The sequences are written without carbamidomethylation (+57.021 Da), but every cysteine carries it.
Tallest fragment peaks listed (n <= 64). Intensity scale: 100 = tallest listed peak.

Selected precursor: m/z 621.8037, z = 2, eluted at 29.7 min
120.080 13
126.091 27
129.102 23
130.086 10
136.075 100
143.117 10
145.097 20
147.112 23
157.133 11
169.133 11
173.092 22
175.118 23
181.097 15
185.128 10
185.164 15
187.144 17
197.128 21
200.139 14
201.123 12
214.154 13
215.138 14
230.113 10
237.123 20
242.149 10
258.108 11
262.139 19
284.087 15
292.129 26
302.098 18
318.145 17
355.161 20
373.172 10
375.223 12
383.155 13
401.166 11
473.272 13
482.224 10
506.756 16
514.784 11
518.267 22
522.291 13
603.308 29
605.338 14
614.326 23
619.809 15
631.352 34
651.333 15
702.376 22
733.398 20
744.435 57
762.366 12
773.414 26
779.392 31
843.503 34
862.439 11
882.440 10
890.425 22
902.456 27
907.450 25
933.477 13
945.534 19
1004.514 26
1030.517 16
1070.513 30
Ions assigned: 147.112: y1 +K, 262.139: y2 +D, 375.223: y3 +L, 522.291: y4 +F, 651.333: y5 +E, 779.392: y6 +Q, 907.450: y7 +Q, 1070.513: y8 +Y, 173.092: b2 +AT, 129.102: y1-H2O, 130.086: y1-NH3, 762.366: y6-NH3, 890.425: y7-NH3, 318.145: b3-H2O, 145.097: a2, 120.080: imm(F), 136.075: imm(Y)
Plausible peptides:
#1 ATYQQEFLDK | near certain, 99%
Chemical formula: C56H83N13O19
Share of listed intensity explained: 32%
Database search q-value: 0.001
Observed mass: 1241.593 Da
Peptide ends: one end was not made by the enzyme

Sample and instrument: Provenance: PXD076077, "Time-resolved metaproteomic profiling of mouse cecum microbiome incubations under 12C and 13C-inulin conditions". Digestion of the proteins employed trypsin. Instrument: Orbitrap Fusion (fragmentation by HCD).